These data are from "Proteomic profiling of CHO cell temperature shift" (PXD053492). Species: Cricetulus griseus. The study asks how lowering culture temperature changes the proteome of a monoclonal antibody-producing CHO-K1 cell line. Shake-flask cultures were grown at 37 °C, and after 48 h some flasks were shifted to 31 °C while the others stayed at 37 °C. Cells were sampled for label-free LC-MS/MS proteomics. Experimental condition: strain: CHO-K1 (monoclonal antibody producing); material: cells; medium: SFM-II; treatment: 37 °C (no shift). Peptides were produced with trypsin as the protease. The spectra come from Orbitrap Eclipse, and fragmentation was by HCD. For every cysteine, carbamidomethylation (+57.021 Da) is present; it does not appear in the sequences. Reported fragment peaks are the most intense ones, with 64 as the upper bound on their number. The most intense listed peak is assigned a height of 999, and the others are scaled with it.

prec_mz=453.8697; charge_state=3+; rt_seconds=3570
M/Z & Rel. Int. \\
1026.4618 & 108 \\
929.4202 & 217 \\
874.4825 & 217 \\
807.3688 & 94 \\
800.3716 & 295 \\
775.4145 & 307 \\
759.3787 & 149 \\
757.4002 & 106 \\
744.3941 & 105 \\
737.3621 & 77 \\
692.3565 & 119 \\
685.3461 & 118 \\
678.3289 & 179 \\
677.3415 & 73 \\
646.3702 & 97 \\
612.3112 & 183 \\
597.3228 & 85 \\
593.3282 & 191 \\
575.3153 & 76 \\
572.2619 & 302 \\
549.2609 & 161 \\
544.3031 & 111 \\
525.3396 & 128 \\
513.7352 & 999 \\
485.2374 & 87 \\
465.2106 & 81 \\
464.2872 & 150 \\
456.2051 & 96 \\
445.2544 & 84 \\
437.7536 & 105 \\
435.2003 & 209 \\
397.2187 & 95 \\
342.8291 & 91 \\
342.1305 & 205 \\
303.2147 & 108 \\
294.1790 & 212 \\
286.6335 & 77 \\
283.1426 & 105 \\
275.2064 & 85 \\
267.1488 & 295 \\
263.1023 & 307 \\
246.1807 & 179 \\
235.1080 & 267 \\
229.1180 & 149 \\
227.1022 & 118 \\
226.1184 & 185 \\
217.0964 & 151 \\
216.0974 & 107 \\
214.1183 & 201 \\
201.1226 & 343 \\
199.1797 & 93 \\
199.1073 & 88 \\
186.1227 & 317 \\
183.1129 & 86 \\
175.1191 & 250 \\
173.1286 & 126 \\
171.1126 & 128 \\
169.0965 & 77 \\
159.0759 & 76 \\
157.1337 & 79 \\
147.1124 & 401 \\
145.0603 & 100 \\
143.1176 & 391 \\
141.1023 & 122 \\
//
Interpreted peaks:
- y(1), 175.1191
- a(2), 235.1080
- b(2), 263.1023
- y(4)++, 286.6335
- internal-PED, 342.1305
- y(8)+++, 342.8291
- y(3), 435.2003
- y(7)-H2O++, 456.2051
- y(7)++, 465.2106
- y(8)++, 513.7352
- y(9)++, 549.2609
- y(4), 572.2619
- y(5), 685.3461
- y(6), 800.3716
- y(7), 929.4202
- y(8), 1026.4618
Top candidate: FDAPEDLHMER (prob. 99%)
Chemical formula: C58H86N16O20S; Calculated mass: 1358.5925 Da; Bond coverage: 8 of 10; Neutral mass: 1358.587 Da